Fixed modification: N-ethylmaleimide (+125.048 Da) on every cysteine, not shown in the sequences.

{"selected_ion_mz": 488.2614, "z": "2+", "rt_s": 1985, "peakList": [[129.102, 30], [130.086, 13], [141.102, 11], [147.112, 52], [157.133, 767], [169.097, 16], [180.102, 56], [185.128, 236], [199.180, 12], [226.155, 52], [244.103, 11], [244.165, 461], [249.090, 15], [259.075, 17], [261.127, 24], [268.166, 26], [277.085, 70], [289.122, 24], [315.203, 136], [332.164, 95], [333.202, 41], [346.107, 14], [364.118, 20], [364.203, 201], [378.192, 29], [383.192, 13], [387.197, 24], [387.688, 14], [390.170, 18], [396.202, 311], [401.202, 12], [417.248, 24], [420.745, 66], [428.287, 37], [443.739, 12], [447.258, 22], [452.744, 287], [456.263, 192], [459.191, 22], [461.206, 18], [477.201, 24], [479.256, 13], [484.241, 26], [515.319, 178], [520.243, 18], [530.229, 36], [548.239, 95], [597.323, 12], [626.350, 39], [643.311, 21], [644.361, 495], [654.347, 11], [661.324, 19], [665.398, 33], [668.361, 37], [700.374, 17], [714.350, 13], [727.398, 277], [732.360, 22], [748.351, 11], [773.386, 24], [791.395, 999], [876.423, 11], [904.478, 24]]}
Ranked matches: {"ALM(+15.99)ESLAPK": "99%"}
Modified residues: oxidation on M3
Elemental formula: C42H74N10O14S
Theoretical neutral mass: 974.5107 Da
Precursor error: -2.5 ppm
Matched intensity: 94%
Cleavages seen: 8 of 8
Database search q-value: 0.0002
Precursor neutral mass: 974.508 Da
Labelled peaks: 129.10 is y1-H2O, 130.09 is y1-NH3, 141.10 is internal AP-CO, 147.11 is y1, 157.13 is a2, 169.10 is internal AP, 185.13 is b2, 226.16 is y2-H2O, 244.17 is y2, 249.09 is internal M(+15.99)E-CO, 259.08 is internal M(+15.99)E-H2O, 261.13 is internal LM(+15.99), 268.17 is b3-CH4SO, 277.09 is internal M(+15.99)E, 315.20 is y3, 332.16 is b3, 346.11 is internal M(+15.99)ES-H2O, 364.12 is internal M(+15.99)ES, 364.20 is y7-CH4SO^2+, 387.20 is y7-H2O^2+, 387.69 is y7-NH3^2+, 390.17 is internal LM(+15.99)E, 396.20 is y7^2+, 401.20 is internal ESLA, 420.75 is y8-CH4SO^2+, 428.29 is y4, 443.74 is y8-H2O^2+, 452.74 is y8^2+, 456.26 is precursor-CH4SO^2+, 461.21 is b4, 477.20 is internal LM(+15.99)ES, 479.26 is precursor-H2O^2+, 484.24 is b5-CH4SO, 515.32 is y5, 520.24 is a5, 530.23 is b5-H2O, 548.24 is b5, 597.32 is b6-CH4SO, 626.35 is y6-H2O, 643.31 is b6-H2O, 644.36 is y6, 661.32 is b6, 668.36 is b7-CH4SO, 714.35 is b7-H2O, 727.40 is y7-CH4SO, 732.36 is b7, 773.39 is y7-H2O, 791.40 is y7, 904.48 is y8

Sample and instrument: The study's record names Yarrowia lipolytica and Rhodotorula toruloides. The sample: strain: IFO0880; material: cells; method: label-free data-dependent acquisition, Orbitrap Fusion Lumos. Enzyme: trypsin. The experiment used HCD for fragmentation.